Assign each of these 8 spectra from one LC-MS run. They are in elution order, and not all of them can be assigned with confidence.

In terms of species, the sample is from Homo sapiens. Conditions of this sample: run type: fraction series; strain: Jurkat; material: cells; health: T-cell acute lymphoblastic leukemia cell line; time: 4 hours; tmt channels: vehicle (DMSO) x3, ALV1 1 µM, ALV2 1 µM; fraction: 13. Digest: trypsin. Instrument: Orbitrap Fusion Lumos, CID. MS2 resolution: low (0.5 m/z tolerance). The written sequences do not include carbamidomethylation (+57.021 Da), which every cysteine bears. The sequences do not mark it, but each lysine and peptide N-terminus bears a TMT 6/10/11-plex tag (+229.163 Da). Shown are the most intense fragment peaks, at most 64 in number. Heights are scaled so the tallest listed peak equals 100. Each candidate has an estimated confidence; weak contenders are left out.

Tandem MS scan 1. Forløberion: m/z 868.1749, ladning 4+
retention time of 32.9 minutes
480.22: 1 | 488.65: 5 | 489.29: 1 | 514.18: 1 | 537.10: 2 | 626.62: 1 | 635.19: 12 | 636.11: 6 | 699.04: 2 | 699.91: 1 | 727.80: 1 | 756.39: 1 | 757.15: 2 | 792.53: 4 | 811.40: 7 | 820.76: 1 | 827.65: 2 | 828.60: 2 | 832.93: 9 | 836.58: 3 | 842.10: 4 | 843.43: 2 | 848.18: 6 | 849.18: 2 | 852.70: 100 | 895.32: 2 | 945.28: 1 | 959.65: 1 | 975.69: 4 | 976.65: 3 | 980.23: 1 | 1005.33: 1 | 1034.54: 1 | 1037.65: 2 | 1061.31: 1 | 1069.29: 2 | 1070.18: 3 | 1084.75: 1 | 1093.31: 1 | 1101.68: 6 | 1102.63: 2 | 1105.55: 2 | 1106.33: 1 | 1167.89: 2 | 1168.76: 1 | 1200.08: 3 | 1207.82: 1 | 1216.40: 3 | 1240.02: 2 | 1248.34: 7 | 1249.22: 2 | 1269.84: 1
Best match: RPQYSN(+0.98)PPVQGEVM(+15.99)EGADNQGAGEQGRPVR
Posterior probability: 65%
Other candidates: RPQ(+0.98)YSNPPVQGEVM(+15.99)EGADNQGAGEQGRPVR, 10%
Fragment annotation, assuming the first:
480.22: 1 (?) | 488.65: 5 (?) | 489.29: 1 (?) | 514.18: 1 (?) | 537.10: 2 (?) | 626.62: 1 (?) | 635.19: 12 (y(12)^2 or b(9)^2) | 636.11: 6 (?) | 699.04: 2 (?) | 699.91: 1 (?) | 727.80: 1 (?) | 756.39: 1 (?) | 757.15: 2 (?) | 792.53: 4 (b(12)^2) | 811.40: 7 (?) | 820.76: 1 (?) | 827.65: 2 (?) | 828.60: 2 (?) | 832.93: 9 (b(13)-18^2) | 836.58: 3 (?) | 842.10: 4 (b(13)^2) | 843.43: 2 (b(5)-18) | 848.18: 6 (?) | 849.18: 2 (?) | 852.70: 100 (?) | 895.32: 2 (?) | 945.28: 1 (?) | 959.65: 1 (?) | 975.69: 4 (?) | 976.65: 3 (?) | 980.23: 1 (?) | 1005.33: 1 (?) | 1034.54: 1 (?) | 1037.65: 2 (?) | 1061.31: 1 (?) | 1069.29: 2 (?) | 1070.18: 3 (?) | 1084.75: 1 (?) | 1093.31: 1 (?) | 1101.68: 6 (?) | 1102.63: 2 (?) | 1105.55: 2 (?) | 1106.33: 1 (?) | 1167.89: 2 (?) | 1168.76: 1 (?) | 1200.08: 3 (?) | 1207.82: 1 (?) | 1216.40: 3 (?) | 1240.02: 2 (?) | 1248.34: 7 (?) | 1249.22: 2 (?) | 1269.84: 1 (?)

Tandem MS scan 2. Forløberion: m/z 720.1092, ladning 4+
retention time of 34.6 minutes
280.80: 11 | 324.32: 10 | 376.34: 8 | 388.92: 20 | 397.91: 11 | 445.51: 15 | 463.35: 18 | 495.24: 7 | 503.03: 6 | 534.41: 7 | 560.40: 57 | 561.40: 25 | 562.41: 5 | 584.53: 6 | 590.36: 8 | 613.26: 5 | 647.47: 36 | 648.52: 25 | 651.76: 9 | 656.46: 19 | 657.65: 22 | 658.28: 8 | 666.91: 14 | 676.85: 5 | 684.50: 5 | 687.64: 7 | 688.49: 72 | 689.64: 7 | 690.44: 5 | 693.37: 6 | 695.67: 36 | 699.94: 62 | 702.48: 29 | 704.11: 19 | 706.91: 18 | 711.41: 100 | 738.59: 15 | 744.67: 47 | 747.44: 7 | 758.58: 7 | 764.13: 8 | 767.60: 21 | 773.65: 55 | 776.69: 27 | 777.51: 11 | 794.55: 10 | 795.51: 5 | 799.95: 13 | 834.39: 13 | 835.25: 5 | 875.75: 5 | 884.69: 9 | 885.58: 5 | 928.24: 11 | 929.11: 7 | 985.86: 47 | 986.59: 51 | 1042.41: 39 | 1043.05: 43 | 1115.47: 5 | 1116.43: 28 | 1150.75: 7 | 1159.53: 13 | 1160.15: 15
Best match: STQIENQHQGAQDTSDLM(+15.99)SPSK as its M+1 isotope
Posterior probability: 85%
Other candidates: none found
Elemental formula: C112[13C]8H196N32[15N]2O45S
Intensity explained: 31%
Bonds covered: 12 of 21
Order taken from the database: S1-H8, Q9-G10, A11-Q12
Fragment annotation:
280.80: 11 (y(3)^2) | 324.32: 10 (y(4)^2) | 376.34: 8 (y(1)) | 388.92: 20 (?) | 397.91: 11 (y(5)^2) | 445.51: 15 (?) | 463.35: 18 (y(2)) | 495.24: 7 (?) | 503.03: 6 (?) | 534.41: 7 (?) | 560.40: 57 (y(3)) | 561.40: 25 (y(3) M+1) | 562.41: 5 (?) | 584.53: 6 (b(8)^2) | 590.36: 8 (?) | 613.26: 5 (?) | 647.47: 36 (y(4)) | 648.52: 25 (?) | 651.76: 9 (?) | 656.46: 19 (?) | 657.65: 22 (?) | 658.28: 8 (?) | 666.91: 14 (?) | 676.85: 5 (b(10)^2) | 684.50: 5 (?) | 687.64: 7 (?) | 688.49: 72 (?) | 689.64: 7 (?) | 690.44: 5 (?) | 693.37: 6 (?) | 695.67: 36 (?) | 699.94: 62 (?) | 702.48: 29 (?) | 704.11: 19 (?) | 706.91: 18 (?) | 711.41: 100 (?) | 738.59: 15 (?) | 744.67: 47 (?) | 747.44: 7 (?) | 758.58: 7 (?) | 764.13: 8 (?) | 767.60: 21 (b(12)-18^2) | 773.65: 55 (?) | 776.69: 27 (b(12)^2) | 777.51: 11 (?) | 794.55: 10 (y(5)) | 795.51: 5 (y(5) M+1) | 799.95: 13 (?) | 834.39: 13 (b(13)^2) | 835.25: 5 (?) | 875.75: 5 (?) | 884.69: 9 (b(14)^2) | 885.58: 5 (?) | 928.24: 11 (b(15)^2) | 929.11: 7 (?) | 985.86: 47 (b(16)^2) | 986.59: 51 (?) | 1042.41: 39 (b(17)^2) | 1043.05: 43 (?) | 1115.47: 5 (b(18)^2) | 1116.43: 28 (?) | 1150.75: 7 (?) | 1159.53: 13 (b(19)^2) | 1160.15: 15 (?)

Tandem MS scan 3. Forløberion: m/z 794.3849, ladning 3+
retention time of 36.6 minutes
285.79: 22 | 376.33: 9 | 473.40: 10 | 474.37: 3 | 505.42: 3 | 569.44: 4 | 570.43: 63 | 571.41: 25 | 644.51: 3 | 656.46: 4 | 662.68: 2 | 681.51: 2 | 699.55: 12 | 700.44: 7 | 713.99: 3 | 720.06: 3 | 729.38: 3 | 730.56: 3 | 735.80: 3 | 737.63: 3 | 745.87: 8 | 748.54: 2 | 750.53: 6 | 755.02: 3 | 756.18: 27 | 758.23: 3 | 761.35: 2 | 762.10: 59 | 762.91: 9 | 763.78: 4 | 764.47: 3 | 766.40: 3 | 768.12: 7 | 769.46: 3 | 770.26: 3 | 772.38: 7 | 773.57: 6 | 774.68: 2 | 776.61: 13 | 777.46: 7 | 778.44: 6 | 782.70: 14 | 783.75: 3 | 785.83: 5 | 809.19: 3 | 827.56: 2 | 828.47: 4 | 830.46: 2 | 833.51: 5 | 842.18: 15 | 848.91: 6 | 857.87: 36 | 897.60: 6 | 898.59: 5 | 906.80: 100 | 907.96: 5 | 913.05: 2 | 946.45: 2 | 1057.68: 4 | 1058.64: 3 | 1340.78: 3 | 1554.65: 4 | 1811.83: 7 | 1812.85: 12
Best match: AAQSNENLS(+79.97)DSQQEPPK
Posterior probability: 65%
Other candidates: AAQSNENLSDS(+79.97)QQEPPK, 30%
Fragment annotation, assuming the first:
285.79: 22 (y(3)^2) | 376.33: 9 (y(1)) | 473.40: 10 (y(2)) | 474.37: 3 (y(2) M+1) | 505.42: 3 (?) | 569.44: 4 (b(4)-18) | 570.43: 63 (y(3)) | 571.41: 25 (y(3) M+1) | 644.51: 3 (?) | 656.46: 4 (?) | 662.68: 2 (?) | 681.51: 2 (y(4)-18) | 699.55: 12 (y(4)) | 700.44: 7 (y(4) M+1) | 713.99: 3 (b(11)^2) | 720.06: 3 (?) | 729.38: 3 (?) | 730.56: 3 (?) | 735.80: 3 (?) | 737.63: 3 (?) | 745.87: 8 (?) | 748.54: 2 (?) | 750.53: 6 (?) | 755.02: 3 (?) | 756.18: 27 (?) | 758.23: 3 (?) | 761.35: 2 (?) | 762.10: 59 (precursor-98^3) | 762.91: 9 (?) | 763.78: 4 (?) | 764.47: 3 (?) | 766.40: 3 (?) | 768.12: 7 (?) | 769.46: 3 (?) | 770.26: 3 (?) | 772.38: 7 (?) | 773.57: 6 (?) | 774.68: 2 (?) | 776.61: 13 (y(11)^2) | 777.46: 7 (?) | 778.44: 6 (?) | 782.70: 14 (?) | 783.75: 3 (?) | 785.83: 5 (?) | 809.19: 3 (?) | 827.56: 2 (y(5)) | 828.47: 4 (?) | 830.46: 2 (b(6)) | 833.51: 5 (?) | 842.18: 15 (b(13)^2) | 848.91: 6 (y(13)-98^2) | 857.87: 36 (b(14)-98^2) | 897.60: 6 (b(14)-18^2) | 898.59: 5 (?) | 906.80: 100 (b(14)^2) | 907.96: 5 (?) | 913.05: 2 (?) | 946.45: 2 (?) | 1057.68: 4 (b(8)) | 1058.64: 3 (?) | 1340.78: 3 (?) | 1554.65: 4 (b(12)) | 1811.83: 7 (b(14)) | 1812.85: 12 (?)

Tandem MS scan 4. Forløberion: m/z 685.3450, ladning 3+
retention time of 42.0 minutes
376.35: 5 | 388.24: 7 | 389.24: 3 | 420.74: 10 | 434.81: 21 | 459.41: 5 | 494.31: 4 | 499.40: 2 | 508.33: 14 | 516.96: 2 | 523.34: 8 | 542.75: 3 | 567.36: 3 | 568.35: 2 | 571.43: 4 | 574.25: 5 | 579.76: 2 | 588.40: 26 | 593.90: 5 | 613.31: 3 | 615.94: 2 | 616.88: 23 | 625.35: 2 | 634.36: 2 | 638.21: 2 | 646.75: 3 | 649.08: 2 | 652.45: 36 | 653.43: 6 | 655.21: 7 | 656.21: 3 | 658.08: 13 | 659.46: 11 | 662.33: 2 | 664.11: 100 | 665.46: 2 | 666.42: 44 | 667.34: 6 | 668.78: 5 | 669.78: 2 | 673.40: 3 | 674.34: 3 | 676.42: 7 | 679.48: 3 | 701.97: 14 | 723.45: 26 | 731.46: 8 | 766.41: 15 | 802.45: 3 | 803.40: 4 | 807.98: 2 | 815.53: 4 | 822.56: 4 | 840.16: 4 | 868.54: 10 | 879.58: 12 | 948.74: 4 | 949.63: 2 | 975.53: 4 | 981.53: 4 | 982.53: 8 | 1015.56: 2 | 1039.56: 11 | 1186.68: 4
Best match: SVNGSGHFCGVAEM(+15.99)K
Posterior probability: 99%
Other candidates: none found
Elemental formula: C81[13C]8H142N22[15N]2O27S2
Precursor error: +0.2 ppm
Intensity explained: 54%
Bonds covered: 10 of 14
Order taken from the database: S1-S5
Fragment annotation:
376.35: 5 (y(1)) | 388.24: 7 (a(2)) | 389.24: 3 (?) | 420.74: 10 (?) | 434.81: 21 (b(7)^2) | 459.41: 5 (?) | 494.31: 4 (?) | 499.40: 2 (?) | 508.33: 14 (b(8)^2) | 516.96: 2 (?) | 523.34: 8 (y(2)) | 542.75: 3 (?) | 567.36: 3 (?) | 568.35: 2 (?) | 571.43: 4 (?) | 574.25: 5 (?) | 579.76: 2 (?) | 588.40: 26 (b(9)^2) | 593.90: 5 (y(8)^2) | 613.31: 3 (?) | 615.94: 2 (?) | 616.88: 23 (b(10)^2) | 625.35: 2 (?) | 634.36: 2 (?) | 638.21: 2 (?) | 646.75: 3 (?) | 649.08: 2 (?) | 652.45: 36 (y(3)) | 653.43: 6 (y(3) M+1) | 655.21: 7 (?) | 656.21: 3 (?) | 658.08: 13 (?) | 659.46: 11 (?) | 662.33: 2 (?) | 664.11: 100 (?) | 665.46: 2 (?) | 666.42: 44 (b(11)^2) | 667.34: 6 (?) | 668.78: 5 (?) | 669.78: 2 (?) | 673.40: 3 (?) | 674.34: 3 (b(5)) | 676.42: 7 (?) | 679.48: 3 (?) | 701.97: 14 (b(12)^2) | 723.45: 26 (y(4)) | 731.46: 8 (b(6)) | 766.41: 15 (b(13)^2) | 802.45: 3 (?) | 803.40: 4 (?) | 807.98: 2 (?) | 815.53: 4 (?) | 822.56: 4 (y(5)) | 840.16: 4 (?) | 868.54: 10 (b(7)) | 879.58: 12 (y(6)) | 948.74: 4 (?) | 949.63: 2 (?) | 975.53: 4 (?) | 981.53: 4 (?) | 982.53: 8 (?) | 1015.56: 2 (b(8)) | 1039.56: 11 (y(7)) | 1186.68: 4 (y(8))

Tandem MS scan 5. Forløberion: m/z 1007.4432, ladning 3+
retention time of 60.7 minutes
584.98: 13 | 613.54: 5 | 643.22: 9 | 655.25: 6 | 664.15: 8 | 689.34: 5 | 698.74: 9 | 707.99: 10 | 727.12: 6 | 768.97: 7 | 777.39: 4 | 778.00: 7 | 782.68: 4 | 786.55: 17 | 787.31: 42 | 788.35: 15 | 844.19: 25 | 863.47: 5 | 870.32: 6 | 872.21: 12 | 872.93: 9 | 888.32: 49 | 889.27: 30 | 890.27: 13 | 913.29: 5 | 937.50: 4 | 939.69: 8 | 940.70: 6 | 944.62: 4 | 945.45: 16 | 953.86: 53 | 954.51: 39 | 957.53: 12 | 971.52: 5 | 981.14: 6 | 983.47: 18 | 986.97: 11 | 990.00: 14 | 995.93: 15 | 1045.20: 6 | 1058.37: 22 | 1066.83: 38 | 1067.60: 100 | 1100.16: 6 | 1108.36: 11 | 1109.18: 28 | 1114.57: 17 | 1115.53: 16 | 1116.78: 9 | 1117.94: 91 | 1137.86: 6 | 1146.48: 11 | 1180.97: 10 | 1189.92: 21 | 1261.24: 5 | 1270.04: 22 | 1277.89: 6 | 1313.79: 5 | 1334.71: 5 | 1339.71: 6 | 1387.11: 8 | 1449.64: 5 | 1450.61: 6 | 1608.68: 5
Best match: not identified

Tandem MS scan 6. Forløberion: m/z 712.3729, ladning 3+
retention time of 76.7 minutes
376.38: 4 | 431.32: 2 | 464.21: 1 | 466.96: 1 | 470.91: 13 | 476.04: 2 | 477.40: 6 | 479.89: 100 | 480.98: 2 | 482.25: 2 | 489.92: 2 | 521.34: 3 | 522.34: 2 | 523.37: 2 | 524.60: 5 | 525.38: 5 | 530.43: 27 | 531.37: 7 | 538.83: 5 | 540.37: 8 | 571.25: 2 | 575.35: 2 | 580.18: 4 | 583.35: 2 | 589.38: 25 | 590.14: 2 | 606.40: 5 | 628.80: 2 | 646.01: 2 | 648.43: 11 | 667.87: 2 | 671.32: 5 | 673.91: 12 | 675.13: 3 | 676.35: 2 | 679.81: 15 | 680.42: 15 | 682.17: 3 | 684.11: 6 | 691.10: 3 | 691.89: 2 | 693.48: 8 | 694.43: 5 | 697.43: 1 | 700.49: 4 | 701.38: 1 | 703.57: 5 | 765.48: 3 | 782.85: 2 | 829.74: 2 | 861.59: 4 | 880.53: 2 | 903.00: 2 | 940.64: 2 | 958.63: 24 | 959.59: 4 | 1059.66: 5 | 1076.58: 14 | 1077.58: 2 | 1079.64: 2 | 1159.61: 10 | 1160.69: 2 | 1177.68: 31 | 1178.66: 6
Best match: TPSSS(+79.97)PPITPPASETK
Posterior probability: 50%
Other candidates: TPSS(+79.97)SPPITPPASETK, 20%; TPS(+79.97)SSPPITPPASETK, 15%; T(+79.97)PSSSPPITPPASETK, 15%
Fragment annotation, assuming the first:
376.38: 4 (y(1)) | 431.32: 2 (y(6)^2) | 464.21: 1 (?) | 466.96: 1 (?) | 470.91: 13 (?) | 476.04: 2 (?) | 477.40: 6 (y(2)) | 479.89: 100 (y(7)^2) | 480.98: 2 (?) | 482.25: 2 (?) | 489.92: 2 (?) | 521.34: 3 (?) | 522.34: 2 (?) | 523.37: 2 (?) | 524.60: 5 (?) | 525.38: 5 (?) | 530.43: 27 (y(8)^2) | 531.37: 7 (?) | 538.83: 5 (b(8)^2) | 540.37: 8 (b(9)-98^2) | 571.25: 2 (?) | 575.35: 2 (?) | 580.18: 4 (?) | 583.35: 2 (?) | 589.38: 25 (?) | 590.14: 2 (?) | 606.40: 5 (y(3)) | 628.80: 2 (?) | 646.01: 2 (?) | 648.43: 11 (?) | 667.87: 2 (?) | 671.32: 5 (?) | 673.91: 12 (?) | 675.13: 3 (?) | 676.35: 2 (?) | 679.81: 15 (precursor-98^3) | 680.42: 15 (?) | 682.17: 3 (?) | 684.11: 6 (y(11)^2) | 691.10: 3 (?) | 691.89: 2 (?) | 693.48: 8 (y(4)) | 694.43: 5 (y(4) M+1) | 697.43: 1 (?) | 700.49: 4 (?) | 701.38: 1 (?) | 703.57: 5 (?) | 765.48: 3 (b(13)^2) | 782.85: 2 (?) | 829.74: 2 (?) | 861.59: 4 (y(6)) | 880.53: 2 (b(15)^2) | 903.00: 2 (y(15)^2) | 940.64: 2 (y(7)-18) | 958.63: 24 (y(7)) | 959.59: 4 (y(7) M+1) | 1059.66: 5 (y(8)) | 1076.58: 14 (b(8)) | 1077.58: 2 (b(8) M+1) | 1079.64: 2 (b(9)-98) | 1159.61: 10 (b(9)-18) | 1160.69: 2 (b(9)-18 M+1) | 1177.68: 31 (b(9)) | 1178.66: 6 (b(9) M+1)

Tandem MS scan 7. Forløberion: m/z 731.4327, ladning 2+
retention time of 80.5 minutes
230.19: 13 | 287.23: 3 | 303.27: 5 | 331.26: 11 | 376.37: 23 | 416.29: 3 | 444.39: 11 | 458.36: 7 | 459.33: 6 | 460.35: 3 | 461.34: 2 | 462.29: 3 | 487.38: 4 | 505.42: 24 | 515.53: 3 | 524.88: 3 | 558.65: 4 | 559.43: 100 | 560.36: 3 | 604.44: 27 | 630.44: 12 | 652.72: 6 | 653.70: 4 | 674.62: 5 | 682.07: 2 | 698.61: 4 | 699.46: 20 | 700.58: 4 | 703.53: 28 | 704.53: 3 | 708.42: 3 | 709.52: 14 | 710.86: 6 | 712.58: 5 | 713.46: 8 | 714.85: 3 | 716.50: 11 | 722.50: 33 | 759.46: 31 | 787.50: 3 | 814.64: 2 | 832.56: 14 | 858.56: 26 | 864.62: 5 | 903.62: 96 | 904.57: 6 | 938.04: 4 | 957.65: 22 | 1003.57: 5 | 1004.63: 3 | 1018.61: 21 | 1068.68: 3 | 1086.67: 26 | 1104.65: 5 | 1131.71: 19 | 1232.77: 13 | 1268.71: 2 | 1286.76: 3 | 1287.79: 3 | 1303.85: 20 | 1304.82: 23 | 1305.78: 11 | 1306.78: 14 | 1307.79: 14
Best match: TLDAEVVEK
Posterior probability: 99%
Other candidates: none found
Elemental formula: C59[13C]8H114N12[15N]2O21
Precursor error: +1.1 ppm
Intensity explained: 67%
Bonds covered: 8 of 8
Order taken from the database: none
Fragment annotation:
230.19: 13 (?) | 287.23: 3 (?) | 303.27: 5 (a(1)) | 331.26: 11 (b(1)) | 376.37: 23 (y(1)) | 416.29: 3 (a(2)) | 444.39: 11 (b(2)) | 458.36: 7 (?) | 459.33: 6 (?) | 460.35: 3 (?) | 461.34: 2 (?) | 462.29: 3 (?) | 487.38: 4 (y(2)-18) | 505.42: 24 (y(2)) | 515.53: 3 (?) | 524.88: 3 (?) | 558.65: 4 (?) | 559.43: 100 (b(3)) | 560.36: 3 (b(3) M+1) | 604.44: 27 (y(3)) | 630.44: 12 (b(4)) | 652.72: 6 (?) | 653.70: 4 (?) | 674.62: 5 (?) | 682.07: 2 (?) | 698.61: 4 (?) | 699.46: 20 (?) | 700.58: 4 (?) | 703.53: 28 (y(4)) | 704.53: 3 (y(4) M+1) | 708.42: 3 (?) | 709.52: 14 (?) | 710.86: 6 (?) | 712.58: 5 (?) | 713.46: 8 (?) | 714.85: 3 (?) | 716.50: 11 (?) | 722.50: 33 (precursor-18^2) | 759.46: 31 (b(5)) | 787.50: 3 (?) | 814.64: 2 (y(5)-18) | 832.56: 14 (y(5)) | 858.56: 26 (b(6)) | 864.62: 5 (?) | 903.62: 96 (y(6)) | 904.57: 6 (y(6) M+1) | 938.04: 4 (?) | 957.65: 22 (b(7)) | 1003.57: 5 (?) | 1004.63: 3 (?) | 1018.61: 21 (y(7)) | 1068.68: 3 (b(8)-18) | 1086.67: 26 (b(8)) | 1104.65: 5 (?) | 1131.71: 19 (y(8)) | 1232.77: 13 (?) | 1268.71: 2 (?) | 1286.76: 3 (?) | 1287.79: 3 (?) | 1303.85: 20 (?) | 1304.82: 23 (?) | 1305.78: 11 (?) | 1306.78: 14 (?) | 1307.79: 14 (?)

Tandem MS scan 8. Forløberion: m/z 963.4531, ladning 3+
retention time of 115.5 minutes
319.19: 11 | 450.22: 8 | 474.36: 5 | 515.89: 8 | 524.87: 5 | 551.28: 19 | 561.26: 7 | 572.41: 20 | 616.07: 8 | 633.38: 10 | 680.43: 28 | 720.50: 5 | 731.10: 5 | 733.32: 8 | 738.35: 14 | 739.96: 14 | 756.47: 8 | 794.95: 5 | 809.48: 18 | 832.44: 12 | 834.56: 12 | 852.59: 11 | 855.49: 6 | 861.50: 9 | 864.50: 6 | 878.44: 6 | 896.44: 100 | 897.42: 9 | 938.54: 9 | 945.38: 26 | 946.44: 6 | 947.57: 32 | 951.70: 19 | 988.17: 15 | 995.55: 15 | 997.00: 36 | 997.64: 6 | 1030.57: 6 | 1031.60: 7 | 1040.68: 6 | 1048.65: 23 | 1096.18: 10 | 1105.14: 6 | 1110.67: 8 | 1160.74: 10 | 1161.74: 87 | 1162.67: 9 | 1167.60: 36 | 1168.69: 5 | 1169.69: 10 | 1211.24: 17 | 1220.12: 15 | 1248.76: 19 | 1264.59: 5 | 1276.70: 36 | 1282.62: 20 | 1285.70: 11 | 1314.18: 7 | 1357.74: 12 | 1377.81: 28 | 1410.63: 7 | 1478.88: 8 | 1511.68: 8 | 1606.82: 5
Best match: FQGASNLTLSETQN(+0.98)GDVSEETMGSR
Posterior probability: 99%
Other candidates: none found
Elemental formula: C115[13C]4H191N32[15N]O48S
Precursor error: +1.0 ppm
Intensity explained: 84%
Bonds covered: 20 of 24
Order taken from the database: F1-S5
Fragment annotation:
319.19: 11 (y(3)) | 450.22: 8 (y(4)) | 474.36: 5 (b(7)^2) | 515.89: 8 (?) | 524.87: 5 (b(8)^2) | 551.28: 19 (y(5)) | 561.26: 7 (?) | 572.41: 20 (?) | 616.07: 8 (?) | 633.38: 10 (?) | 680.43: 28 (y(6)) | 720.50: 5 (b(5)) | 731.10: 5 (b(12)-18^2) | 733.32: 8 (?) | 738.35: 14 (?) | 739.96: 14 (b(12)^2) | 756.47: 8 (y(14)^2) | 794.95: 5 (b(13)-18^2) | 809.48: 18 (y(7)) | 832.44: 12 (?) | 834.56: 12 (b(6)) | 852.59: 11 (b(14)-18^2) | 855.49: 6 (y(16)-18^2) | 861.50: 9 (b(14)^2) | 864.50: 6 (y(16)^2) | 878.44: 6 (y(8)-18) | 896.44: 100 (y(8)) | 897.42: 9 (y(8) M+1) | 938.54: 9 (b(16)-18^2) | 945.38: 26 (?) | 946.44: 6 (?) | 947.57: 32 (b(7) or b(16)^2) | 951.70: 19 (?) | 988.17: 15 (b(17)-18^2) | 995.55: 15 (y(9)) | 997.00: 36 (b(17)^2) | 997.64: 6 (?) | 1030.57: 6 (b(8)-18) | 1031.60: 7 (?) | 1040.68: 6 (b(18)^2) | 1048.65: 23 (b(8)) | 1096.18: 10 (b(19)-18^2) | 1105.14: 6 (b(19)^2) | 1110.67: 8 (y(10)) | 1160.74: 10 (b(20)-18^2) | 1161.74: 87 (b(9)) | 1162.67: 9 (b(9) M+1) | 1167.60: 36 (y(11)) | 1168.69: 5 (y(11) M+1) | 1169.69: 10 (b(20)^2) | 1211.24: 17 (b(21)-18^2) | 1220.12: 15 (b(21)^2) | 1248.76: 19 (b(10)) | 1264.59: 5 (y(12)-18) | 1276.70: 36 (b(22)-18^2) | 1282.62: 20 (y(12)) | 1285.70: 11 (b(22)^2) | 1314.18: 7 (b(23)^2) | 1357.74: 12 (b(24)^2) | 1377.81: 28 (b(11)) | 1410.63: 7 (y(13)) | 1478.88: 8 (b(12)) | 1511.68: 8 (y(14)) | 1606.82: 5 (b(13))